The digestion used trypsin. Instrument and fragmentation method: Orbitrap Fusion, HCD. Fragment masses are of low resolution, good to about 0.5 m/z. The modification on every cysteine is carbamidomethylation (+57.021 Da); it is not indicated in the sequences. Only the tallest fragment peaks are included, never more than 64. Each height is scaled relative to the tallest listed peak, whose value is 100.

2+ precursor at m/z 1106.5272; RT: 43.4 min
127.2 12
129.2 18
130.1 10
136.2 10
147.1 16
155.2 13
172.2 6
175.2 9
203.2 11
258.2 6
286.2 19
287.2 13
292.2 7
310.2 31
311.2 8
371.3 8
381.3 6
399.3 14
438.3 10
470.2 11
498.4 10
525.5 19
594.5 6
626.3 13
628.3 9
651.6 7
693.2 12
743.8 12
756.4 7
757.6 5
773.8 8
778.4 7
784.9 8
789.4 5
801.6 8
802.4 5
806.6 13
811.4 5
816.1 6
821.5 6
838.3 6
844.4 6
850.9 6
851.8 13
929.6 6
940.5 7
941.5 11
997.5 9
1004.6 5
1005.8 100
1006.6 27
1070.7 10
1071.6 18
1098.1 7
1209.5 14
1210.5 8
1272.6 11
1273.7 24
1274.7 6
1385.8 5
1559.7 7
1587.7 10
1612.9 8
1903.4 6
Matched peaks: 129.2 -> y1-H2O, 136.2 -> immonium Y, 147.1 -> y1, 175.2 -> a2, 203.2 -> b2, 292.2 -> y2-H2O, 310.2 -> y2, 381.3 -> y3, 438.3 -> y4, 470.2 -> b5-H2O, 525.5 -> y5, 626.3 -> y6, 806.6 -> y15²⁺, 844.4 -> b16²⁺, 940.5 -> y9, 1005.8 -> y19²⁺, 1209.5 -> y12, 1210.5 -> y12 iso1, 1272.6 -> b12
Peptide call: AMPGMLVFRPGDANETSGAYK (prob. 0.99)
Modifications: none
Chemical formula: C96H150N26O30S2
Mass error: -2.4 ppm
Matched intensity: 43%
Bond coverage: 10 of 20
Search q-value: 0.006
Observed mass: 2211.040 Da
Order not fixed by the main ion series: A1-M2, P3-L6, V7-R9, P10-D12, A13-E15